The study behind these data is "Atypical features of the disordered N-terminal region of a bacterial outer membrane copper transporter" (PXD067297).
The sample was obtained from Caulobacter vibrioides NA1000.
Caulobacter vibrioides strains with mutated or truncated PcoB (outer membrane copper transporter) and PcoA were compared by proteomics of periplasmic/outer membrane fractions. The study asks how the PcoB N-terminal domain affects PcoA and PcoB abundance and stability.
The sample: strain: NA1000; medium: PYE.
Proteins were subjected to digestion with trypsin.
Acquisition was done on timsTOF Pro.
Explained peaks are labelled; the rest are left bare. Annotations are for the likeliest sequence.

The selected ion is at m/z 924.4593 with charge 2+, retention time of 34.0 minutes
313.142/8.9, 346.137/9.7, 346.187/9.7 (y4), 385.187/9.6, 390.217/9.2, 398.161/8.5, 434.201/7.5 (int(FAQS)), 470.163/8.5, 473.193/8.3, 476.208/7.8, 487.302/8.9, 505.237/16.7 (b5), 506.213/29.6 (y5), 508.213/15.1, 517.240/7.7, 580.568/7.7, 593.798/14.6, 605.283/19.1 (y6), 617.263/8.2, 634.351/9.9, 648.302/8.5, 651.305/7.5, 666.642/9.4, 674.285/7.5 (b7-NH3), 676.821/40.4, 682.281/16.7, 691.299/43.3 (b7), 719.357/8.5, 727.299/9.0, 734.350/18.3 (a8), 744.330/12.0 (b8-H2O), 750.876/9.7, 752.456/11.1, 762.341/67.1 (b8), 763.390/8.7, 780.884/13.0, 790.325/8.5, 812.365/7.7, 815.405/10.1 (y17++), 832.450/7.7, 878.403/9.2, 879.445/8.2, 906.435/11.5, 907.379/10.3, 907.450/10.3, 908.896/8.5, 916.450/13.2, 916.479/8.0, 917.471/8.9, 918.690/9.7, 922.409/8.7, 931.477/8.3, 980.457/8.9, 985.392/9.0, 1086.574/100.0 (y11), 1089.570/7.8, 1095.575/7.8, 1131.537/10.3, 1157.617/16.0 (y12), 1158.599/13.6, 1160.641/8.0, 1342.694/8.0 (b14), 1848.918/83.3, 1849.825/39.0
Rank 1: AFAQSGEAPSALIVC(cam)GGGR
How sure: strong, 90%
Modified residues: carbamidomethylation on C15 | Error: +2.4 ppm | Cleavages seen: 7 of 18 | From protein: Anhydro-N-acetylmuramic acid kinase (anmK, Q9A757) | Location: 282-300 | Protein's organism: Caulobacter vibrioides | Observed mass: 1846.904 Da | Order not fixed by the main ion series: A1-F2, A3-S5, G6-E7, P9-I13, G16-R19